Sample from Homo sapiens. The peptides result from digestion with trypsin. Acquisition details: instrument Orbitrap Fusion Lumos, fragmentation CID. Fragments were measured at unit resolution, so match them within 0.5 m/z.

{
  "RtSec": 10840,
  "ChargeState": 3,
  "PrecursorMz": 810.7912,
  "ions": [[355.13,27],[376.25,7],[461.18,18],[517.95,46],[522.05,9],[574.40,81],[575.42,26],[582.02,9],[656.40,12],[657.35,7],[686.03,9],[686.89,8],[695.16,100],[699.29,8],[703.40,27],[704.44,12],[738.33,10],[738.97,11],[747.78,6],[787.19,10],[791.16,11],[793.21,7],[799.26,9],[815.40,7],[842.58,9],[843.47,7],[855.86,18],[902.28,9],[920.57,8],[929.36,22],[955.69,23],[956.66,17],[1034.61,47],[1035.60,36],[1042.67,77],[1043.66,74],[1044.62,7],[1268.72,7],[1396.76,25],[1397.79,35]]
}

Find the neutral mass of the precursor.
Multiplying (m/z − 1.00728) by 3 gives a neutral mass of 2429.352 Da.

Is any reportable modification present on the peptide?
Yes, specifically a TMT 6/10/11-plex tag on the N-terminus and a TMT 6/10/11-plex tag on K18.

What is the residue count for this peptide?
Residue count: 18.

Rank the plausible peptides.
#1 (tmt)-SLLIGELSPEQPSFEPTK(tmt) (99%)

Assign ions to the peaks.
376.25 is y1, 517.95 is y7^2, 522.05 is b8^2, 574.40 is y3, 575.42 is y3 M+1, 582.02 is y8^2, 656.40 is b4, 657.35 is b4 M+1, 686.03 is y10-H2O^2, 695.16 is y10^2, 699.29 is b11^2, 703.40 is y4, 704.44 is y4 M+1, 738.33 is y11^2, 747.78 is b12^2, 791.16 is b13^2, 842.58 is b6, 920.57 is y6-NH3, 929.36 is b15^2, 955.69 is b7, 956.66 is b7 M+1, 1034.61 is y7, 1035.60 is y7 M+1, 1042.67 is b8, 1268.72 is b10, 1396.76 is b11

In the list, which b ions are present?
b4, b6, b7, b8, b10, b11, b12, b13 and b15.

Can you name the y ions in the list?
y1, y3, y4, y7, y8, y10 and y11.

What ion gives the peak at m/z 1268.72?
The peak at m/z 1268.72 is the ion b10, which here means the first 10 residues (SLLIGELSPE), charge 1+.